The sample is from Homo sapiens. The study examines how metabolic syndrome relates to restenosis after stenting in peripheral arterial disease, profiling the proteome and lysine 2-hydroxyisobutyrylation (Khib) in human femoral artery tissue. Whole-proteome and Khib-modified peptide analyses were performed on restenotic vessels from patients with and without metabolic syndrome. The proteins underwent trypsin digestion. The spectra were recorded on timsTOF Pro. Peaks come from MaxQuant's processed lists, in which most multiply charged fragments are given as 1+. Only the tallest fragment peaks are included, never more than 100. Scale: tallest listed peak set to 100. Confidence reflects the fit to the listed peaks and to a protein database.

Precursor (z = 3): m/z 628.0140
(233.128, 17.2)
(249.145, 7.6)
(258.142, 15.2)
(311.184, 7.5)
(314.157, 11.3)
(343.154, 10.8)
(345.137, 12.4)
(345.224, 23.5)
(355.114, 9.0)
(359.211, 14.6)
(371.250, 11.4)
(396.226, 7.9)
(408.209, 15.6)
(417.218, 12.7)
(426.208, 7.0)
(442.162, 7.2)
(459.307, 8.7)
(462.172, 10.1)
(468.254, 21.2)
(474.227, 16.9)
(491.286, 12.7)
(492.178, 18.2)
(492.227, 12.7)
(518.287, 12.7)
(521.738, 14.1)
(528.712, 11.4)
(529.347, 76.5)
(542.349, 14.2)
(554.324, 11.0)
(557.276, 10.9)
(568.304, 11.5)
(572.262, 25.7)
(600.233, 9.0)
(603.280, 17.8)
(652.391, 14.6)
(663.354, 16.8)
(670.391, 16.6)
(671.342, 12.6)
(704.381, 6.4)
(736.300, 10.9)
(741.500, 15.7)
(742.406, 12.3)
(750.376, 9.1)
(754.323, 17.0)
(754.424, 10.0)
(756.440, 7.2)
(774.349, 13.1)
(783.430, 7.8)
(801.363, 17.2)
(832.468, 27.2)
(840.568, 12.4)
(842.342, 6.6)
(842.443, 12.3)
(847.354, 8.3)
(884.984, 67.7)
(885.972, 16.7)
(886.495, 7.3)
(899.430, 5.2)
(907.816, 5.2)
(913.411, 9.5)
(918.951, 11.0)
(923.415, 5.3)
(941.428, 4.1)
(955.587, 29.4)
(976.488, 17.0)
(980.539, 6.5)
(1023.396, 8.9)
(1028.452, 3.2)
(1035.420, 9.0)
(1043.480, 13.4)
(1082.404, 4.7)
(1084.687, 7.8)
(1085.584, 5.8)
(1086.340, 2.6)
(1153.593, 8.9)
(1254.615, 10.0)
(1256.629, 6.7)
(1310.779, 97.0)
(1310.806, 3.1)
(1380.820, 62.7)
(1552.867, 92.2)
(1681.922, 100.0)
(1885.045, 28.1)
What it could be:
1) LSEN[Deamidated]GAPEKDVLVAIGLR [30%]
Observed mass: 1881.020 Da
Fragment matches: 345.224 [y3]; 371.250 [y7++]; 521.738 [b10++]; 529.347 [y5]; 542.349 [y10++]; 741.500 [y7]; 840.568 [y8]; 884.984 [y17++]; 955.587 [y9]; 1254.615 [b12]; 1380.820 [y13]; 1552.867 [y15]; 1681.922 [y16]